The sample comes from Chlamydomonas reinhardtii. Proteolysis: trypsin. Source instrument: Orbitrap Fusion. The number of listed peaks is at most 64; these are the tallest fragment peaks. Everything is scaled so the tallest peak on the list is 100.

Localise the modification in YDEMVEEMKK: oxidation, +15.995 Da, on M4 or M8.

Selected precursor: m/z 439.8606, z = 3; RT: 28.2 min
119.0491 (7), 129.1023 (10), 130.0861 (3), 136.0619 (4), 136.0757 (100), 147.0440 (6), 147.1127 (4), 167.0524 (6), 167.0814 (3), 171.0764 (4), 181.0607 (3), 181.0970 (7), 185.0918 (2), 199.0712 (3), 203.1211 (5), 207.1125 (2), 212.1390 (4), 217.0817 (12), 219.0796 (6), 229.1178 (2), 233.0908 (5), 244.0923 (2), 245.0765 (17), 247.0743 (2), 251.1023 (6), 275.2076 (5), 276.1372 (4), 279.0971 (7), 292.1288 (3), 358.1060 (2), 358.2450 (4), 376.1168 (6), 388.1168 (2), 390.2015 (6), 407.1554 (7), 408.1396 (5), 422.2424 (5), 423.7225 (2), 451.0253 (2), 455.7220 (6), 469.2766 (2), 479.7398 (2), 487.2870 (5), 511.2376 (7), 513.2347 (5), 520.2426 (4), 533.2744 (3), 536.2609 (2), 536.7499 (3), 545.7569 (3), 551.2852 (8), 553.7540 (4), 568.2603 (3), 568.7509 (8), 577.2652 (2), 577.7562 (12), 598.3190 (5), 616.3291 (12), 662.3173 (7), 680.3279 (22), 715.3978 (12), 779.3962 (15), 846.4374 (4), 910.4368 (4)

M8 bears the modification, and the peptide is YDEMVEEM[Oxidation]KK. The site that agrees with y4 at 551.2852, y5 at 680.3279 and y6 at 779.3962 is M8 and not M4.

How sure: 99%
Annotated peaks: 129.1023 is y1-H2O, 130.0861 is y1-NH3, 136.0757 is imm(Y), 147.1127 is y1, 217.0817 is internal DE-CO, 229.1178 is internal VE, 245.0765 is internal DE, 251.1023 is a2, 275.2076 is y2, 276.1372 is internal M[Oxidation]K, 279.0971 is b2, 358.1060 is internal DEM-H2O, 358.2450 is y3-CH4SO, 376.1168 is internal DEM, 390.2015 is y6++, 408.1396 is b3, 422.2424 is y3, 423.7225 is y7-CH4SO++, 455.7220 is y7++, 487.2870 is y4-CH4SO, 511.2376 is y8-H2O++, 520.2426 is y8++, 533.2744 is y4-H2O, 545.7569 is y9-CH4SO++, 551.2852 is y4, 568.7509 is y9-H2O++, 577.7562 is y9++, 616.3291 is y5-CH4SO, 662.3173 is y5-H2O, 680.3279 is y5, 715.3978 is y6-CH4SO, 779.3962 is y6, 846.4374 is y7-CH4SO, 910.4368 is y7